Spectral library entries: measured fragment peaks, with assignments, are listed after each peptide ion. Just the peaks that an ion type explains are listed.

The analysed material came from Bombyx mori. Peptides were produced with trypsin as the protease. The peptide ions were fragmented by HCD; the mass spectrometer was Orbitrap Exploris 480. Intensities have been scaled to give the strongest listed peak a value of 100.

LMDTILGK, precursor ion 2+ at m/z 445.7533
104.053	11	M immonium
129.102	80	y1-H2O
130.087	53	y1-NH3
147.113	100	y1
204.135	37	y2
217.138	62	a2
312.155	24	int DTI-H2O
317.220	46	y3
330.168	19	int DTI
348.123	18	int MDT
461.207	9	b4
531.345	11	y5
646.380	53	y6
777.421	34	y7
Assignment confidence: 99%

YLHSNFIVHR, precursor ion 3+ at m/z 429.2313
136.076	63	Y immonium
158.093	17	y1-NH3
175.119	100	y1
249.161	8	a2
295.149	5	y2-NH3
312.179	18	y2
411.247	50	y3
414.214	6	b3
524.332	10	y4
762.358	8	b6
872.473	8	y7
Assignment confidence: 99%

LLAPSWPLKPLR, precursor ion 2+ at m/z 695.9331
157.097	5	int PS-CO
159.092	32	W immonium
169.098	6	int AP
175.119	18	y1
183.149	7	int PL-CO
185.092	11	int PS
199.181	48	a2
211.144	6	int PL
227.176	55	b2
238.119	4	int APS-H2O
256.131	5	int APS
288.204	7	y2
298.214	8	b3
339.241	6	int PLK
353.162	13	int PSW-H2O
362.249	10	y6++
371.171	7	int PSW
385.257	15	y3
446.774	4	y7-NH3++
455.288	14	y7++
498.804	5	y8++
513.353	6	y4
547.331	59	y9++
582.849	23	y10++
626.435	6	y5
723.489	100	y6
909.571	13	y7
996.604	20	y8
1093.655	68	y9
1164.696	24	y10
Assignment confidence: 99%

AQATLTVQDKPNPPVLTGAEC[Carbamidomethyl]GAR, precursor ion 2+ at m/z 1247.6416
175.120	9	y1
200.103	11	b2
271.140	5	b3
354.177	11	b4-H2O
372.189	14	b4
457.278	3	a5
463.209	8	y4
467.261	7	b5-H2O
485.275	5	b5
568.313	10	b6-H2O
586.321	7	b6
667.383	13	b7-H2O
685.393	7	b7
720.307	9	y7
783.912	7	y15++
784.409	12	y15++ iso1
821.358	8	y8
928.471	5	b9
934.448	8	y9
1056.575	4	b10
1057.575	5	b10 iso1
1130.566	7	y11
1131.573	7	y11 iso1
1227.619	39	y12
1228.621	46	y12 iso1
1239.141	12	precursor-NH3++
1239.637	22	precursor-NH3++ iso1
1267.665	12	b12
1268.668	14	b12 iso1
1341.662	4	y13
1342.666	6	y13 iso1
1438.721	64	y14
1439.717	100	y14 iso1
1566.814	11	y15
1792.863	4	y17-NH3
1793.870	8	y17-NH3 iso1
1809.917	7	y17
Assignment confidence: 99%

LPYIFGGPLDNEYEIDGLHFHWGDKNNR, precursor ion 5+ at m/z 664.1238
374.209	27	b3
487.291	11	b4
494.242	13	y12+++
531.302	18	y4
570.278	11	y14+++
587.282	11	y9++
635.320	14	int PYIFGG
655.812	18	y10++
703.353	18	y6
720.409	20	a7
740.860	100	y12++
748.405	73	b7
798.378	47	y13++
854.923	40	y14++
889.431	22	y7
910.443	24	y15-H2O++
919.439	52	y15++
1000.971	13	y16++
1026.489	18	y8
1173.560	11	y9
Assignment confidence: 99%

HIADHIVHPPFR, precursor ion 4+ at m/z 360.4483
157.134	6	int IA-CO
158.093	10	y1-NH3
175.119	75	y1
185.129	5	int IA
209.140	9	int VH-CO
210.124	9	y3++
217.134	6	int PF-CO
223.156	26	a2
237.136	7	int VH
245.130	6	int PF
251.151	19	b2
253.094	5	int DH
258.651	46	y4++
287.641	18	b5++
304.175	4	b3-H2O
322.187	12	b3
324.132	8	int ADH
327.183	5	y5++
350.222	8	int HIV
402.213	7	y3-NH3
419.242	100	y3
437.215	29	b4
499.267	4	y4-NH3
516.294	45	y4
546.280	10	a5
574.271	32	b5
653.354	5	y5
659.364	9	a6
687.362	9	b6
786.433	11	b7
Assignment confidence: 99%